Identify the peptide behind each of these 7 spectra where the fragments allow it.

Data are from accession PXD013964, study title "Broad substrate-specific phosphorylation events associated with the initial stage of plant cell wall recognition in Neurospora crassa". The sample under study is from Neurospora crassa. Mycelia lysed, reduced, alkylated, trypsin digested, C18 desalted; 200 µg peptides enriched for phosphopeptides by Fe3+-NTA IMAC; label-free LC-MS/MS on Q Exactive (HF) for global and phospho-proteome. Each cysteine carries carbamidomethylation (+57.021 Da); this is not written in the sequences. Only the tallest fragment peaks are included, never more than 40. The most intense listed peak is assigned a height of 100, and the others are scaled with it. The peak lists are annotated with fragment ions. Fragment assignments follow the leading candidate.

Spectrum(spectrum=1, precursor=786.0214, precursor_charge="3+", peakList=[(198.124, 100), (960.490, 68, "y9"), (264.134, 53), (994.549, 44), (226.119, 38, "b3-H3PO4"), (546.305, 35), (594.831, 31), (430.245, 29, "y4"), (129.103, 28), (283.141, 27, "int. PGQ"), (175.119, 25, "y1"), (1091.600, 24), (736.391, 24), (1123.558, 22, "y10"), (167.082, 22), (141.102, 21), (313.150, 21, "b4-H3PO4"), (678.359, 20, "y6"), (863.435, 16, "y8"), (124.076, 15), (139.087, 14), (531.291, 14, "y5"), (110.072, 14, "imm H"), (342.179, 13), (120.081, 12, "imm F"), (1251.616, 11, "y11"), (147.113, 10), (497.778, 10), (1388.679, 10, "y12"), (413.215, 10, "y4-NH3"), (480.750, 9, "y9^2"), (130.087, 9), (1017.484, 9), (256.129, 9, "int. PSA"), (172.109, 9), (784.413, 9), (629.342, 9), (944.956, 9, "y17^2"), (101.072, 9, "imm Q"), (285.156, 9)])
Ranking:
  GS(ph)VSGPGQFAHQYPGQFTPSAR | 0.60
  GSVS(ph)GPGQFAHQYPGQFTPSAR | 0.35

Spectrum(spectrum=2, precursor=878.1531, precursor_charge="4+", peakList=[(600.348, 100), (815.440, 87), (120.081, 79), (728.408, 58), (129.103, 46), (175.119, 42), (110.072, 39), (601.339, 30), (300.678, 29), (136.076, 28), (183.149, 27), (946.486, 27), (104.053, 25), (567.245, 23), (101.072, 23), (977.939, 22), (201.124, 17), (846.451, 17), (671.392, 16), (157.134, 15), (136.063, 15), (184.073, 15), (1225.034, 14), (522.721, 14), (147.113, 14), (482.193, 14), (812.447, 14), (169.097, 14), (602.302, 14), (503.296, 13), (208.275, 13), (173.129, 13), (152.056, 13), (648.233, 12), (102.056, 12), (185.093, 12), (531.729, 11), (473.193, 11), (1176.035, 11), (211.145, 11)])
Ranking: no confident match

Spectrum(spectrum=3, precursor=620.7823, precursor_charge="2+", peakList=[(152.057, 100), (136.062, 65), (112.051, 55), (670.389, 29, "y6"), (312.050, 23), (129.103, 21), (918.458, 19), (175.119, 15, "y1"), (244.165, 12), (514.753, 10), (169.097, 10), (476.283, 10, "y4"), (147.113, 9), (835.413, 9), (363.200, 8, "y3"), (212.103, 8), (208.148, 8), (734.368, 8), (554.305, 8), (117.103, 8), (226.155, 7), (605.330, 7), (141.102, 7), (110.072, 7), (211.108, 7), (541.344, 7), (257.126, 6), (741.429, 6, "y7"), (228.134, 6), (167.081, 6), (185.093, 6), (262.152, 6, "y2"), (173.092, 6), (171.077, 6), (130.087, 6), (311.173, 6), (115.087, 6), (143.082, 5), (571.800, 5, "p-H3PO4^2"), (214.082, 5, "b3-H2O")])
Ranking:
  SGSTS(ph)APPLTSR | 0.40
  SGS(ph)TSAPPLTSR | 0.30
  SGST(ph)SAPPLTSR | 0.10
  S(ph)GSTSAPPLTSR | 0.10

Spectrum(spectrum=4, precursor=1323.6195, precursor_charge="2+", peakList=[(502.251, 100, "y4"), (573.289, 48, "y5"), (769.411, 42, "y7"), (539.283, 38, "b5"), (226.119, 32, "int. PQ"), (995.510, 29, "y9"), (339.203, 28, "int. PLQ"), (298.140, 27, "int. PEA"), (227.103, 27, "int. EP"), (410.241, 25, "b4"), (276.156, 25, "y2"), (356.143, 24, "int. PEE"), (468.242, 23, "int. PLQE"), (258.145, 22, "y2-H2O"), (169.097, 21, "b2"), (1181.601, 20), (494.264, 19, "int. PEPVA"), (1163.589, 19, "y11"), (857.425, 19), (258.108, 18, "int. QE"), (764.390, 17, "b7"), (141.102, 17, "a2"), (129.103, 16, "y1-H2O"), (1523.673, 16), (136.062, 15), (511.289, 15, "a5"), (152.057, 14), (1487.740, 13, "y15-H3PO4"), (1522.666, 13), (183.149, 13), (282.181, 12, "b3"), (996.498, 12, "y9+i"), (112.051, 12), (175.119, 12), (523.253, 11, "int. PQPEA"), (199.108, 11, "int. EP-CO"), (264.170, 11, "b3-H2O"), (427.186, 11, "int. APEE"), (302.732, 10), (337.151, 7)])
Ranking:
  APLQEPQPEAPSAS(ph)PAPEPVAPEEK | 0.85
  APLQEPQPEAPS(ph)ASPAPEPVAPEEK | 0.15
Modifications: phosphorylation on S14
Calculated mass: 2645.2262 Da
Error: -0.7 ppm
Share of listed intensity explained: 83%
Bonds covered: 11 of 24

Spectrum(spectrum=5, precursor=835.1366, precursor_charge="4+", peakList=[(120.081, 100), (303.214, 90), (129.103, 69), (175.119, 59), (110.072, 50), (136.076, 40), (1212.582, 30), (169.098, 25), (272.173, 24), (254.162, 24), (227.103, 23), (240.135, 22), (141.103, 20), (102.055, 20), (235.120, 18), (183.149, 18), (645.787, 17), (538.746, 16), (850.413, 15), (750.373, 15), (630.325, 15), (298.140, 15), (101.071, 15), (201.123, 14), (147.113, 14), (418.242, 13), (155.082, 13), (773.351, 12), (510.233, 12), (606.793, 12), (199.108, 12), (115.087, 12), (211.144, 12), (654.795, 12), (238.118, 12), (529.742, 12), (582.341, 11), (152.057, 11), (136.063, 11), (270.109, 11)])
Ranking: no reliable match

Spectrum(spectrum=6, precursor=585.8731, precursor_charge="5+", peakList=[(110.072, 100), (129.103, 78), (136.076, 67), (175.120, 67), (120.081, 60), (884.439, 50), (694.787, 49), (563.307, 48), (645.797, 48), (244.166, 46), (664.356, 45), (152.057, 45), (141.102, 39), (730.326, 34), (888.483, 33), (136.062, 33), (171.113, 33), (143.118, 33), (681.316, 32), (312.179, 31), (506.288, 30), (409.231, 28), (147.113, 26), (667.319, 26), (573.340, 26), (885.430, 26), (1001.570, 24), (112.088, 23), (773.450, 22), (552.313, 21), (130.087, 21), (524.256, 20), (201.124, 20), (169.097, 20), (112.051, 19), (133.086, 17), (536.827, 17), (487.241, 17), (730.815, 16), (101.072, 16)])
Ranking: not identified

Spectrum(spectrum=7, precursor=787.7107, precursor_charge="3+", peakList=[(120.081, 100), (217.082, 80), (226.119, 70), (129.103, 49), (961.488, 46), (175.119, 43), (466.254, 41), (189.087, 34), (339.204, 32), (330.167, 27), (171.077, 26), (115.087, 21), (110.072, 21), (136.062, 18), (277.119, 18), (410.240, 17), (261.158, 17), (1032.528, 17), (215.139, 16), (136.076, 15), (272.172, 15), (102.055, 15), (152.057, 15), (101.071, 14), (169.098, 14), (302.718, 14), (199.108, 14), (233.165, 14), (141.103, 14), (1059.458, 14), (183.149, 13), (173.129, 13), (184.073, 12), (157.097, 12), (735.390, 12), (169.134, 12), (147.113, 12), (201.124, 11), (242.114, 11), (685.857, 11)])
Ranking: unidentified